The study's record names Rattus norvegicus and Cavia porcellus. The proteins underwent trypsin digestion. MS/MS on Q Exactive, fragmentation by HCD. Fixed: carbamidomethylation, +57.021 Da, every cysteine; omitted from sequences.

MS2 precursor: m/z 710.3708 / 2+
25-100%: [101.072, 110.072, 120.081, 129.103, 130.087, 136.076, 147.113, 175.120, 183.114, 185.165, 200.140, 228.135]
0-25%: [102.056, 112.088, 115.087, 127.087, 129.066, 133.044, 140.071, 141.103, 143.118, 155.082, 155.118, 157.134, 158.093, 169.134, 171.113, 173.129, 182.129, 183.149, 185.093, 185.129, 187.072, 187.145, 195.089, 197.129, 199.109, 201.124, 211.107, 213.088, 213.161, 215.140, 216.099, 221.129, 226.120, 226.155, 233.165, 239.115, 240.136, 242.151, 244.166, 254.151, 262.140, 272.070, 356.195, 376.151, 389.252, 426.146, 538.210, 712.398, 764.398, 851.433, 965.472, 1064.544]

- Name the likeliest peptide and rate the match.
  NIQVNSPYDITR (confident, 99%)

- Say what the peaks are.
  101.072 (imm(Q)), 112.088 (imm(R-NH3)), 136.076 (imm(Y)), 158.093 (y1-NH3), 175.120 (y1), 200.140 (a2), 211.107 (b2-NH3), 228.135 (b2), 356.195 (b3), 376.151 (internal-PYD), 389.252 (y3), 764.398 (y6), 851.433 (y7), 965.472 (y8), 1064.544 (y9)